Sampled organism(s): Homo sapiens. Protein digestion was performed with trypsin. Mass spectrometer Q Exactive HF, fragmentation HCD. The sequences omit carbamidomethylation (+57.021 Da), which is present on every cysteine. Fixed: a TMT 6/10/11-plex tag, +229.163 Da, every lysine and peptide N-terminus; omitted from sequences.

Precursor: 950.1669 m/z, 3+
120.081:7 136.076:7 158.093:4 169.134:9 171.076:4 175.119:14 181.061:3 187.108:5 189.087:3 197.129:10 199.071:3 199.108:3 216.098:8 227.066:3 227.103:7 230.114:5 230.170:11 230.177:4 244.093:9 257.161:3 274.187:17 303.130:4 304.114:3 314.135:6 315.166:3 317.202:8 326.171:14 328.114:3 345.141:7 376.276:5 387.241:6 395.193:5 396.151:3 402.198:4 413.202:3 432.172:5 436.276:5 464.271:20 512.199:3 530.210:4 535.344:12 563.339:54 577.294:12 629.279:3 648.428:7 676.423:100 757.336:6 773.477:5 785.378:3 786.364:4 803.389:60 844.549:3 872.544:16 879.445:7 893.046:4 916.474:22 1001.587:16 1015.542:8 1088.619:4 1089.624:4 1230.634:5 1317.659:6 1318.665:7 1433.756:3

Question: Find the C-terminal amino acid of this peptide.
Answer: Residue: arginine (R).

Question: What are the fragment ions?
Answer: y1 = 175.119 | y2 = 274.187 | y5 = 577.294 | y7 = 803.389 | y7 2+ = 402.198 | y8 = 916.474 | y9 = 1015.542 | y11 = 1230.634 | y12 = 1317.659 | b1 = 317.202 | b2 = 464.271 | b3 = 563.339 | b4 = 676.423 | b5 = 773.477 | b6 = 872.544 | b7 = 1001.587 | b8 = 1088.619 | y1-NH3 = 158.093 | y2-NH3 = 257.161 | y7-H2O = 785.378 | y7-NH3 = 786.364 | a2 = 436.276 | a3 = 535.344 | a4 = 648.428 | a6 = 844.549 | int(PV-CO) = 169.134 | int(ST-H2O) = 171.076 | int(VS) = 187.108 | int(ST) = 189.087 | int(PV) = 197.129 | int(PE-CO) = 199.108 | int(SQ) = 216.098 | int(PE) = 227.103 | int(TQ) = 230.114 | int(QD) = 244.093 | int(SSQ) = 303.130 | int(ESS) = 304.114 | int(PES) = 314.135 | int(SQV) = 315.166 | int(PVE) = 326.171 | int(TQD) = 345.141 | int(PVES) = 413.202 | int(STQD) = 432.172 | int(PESSE) = 530.210 | int(PESSEV) = 629.279 | Imm-F = 120.081 | intact tag = 230.170 | b8 iso1 = 1089.624 | y12 iso1 = 1318.665

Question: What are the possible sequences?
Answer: SFVLPVESTQDVSSQVIPESSEVR
Est. probability: 0.99

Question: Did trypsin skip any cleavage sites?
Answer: No, none.

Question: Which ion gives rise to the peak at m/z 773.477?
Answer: Peak at m/z 773.477, assigned b5: the first 5 residues (SFVLP), charge 1+.

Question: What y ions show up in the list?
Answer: y1, y2, y5, y7, y8, y9, y11 and y12.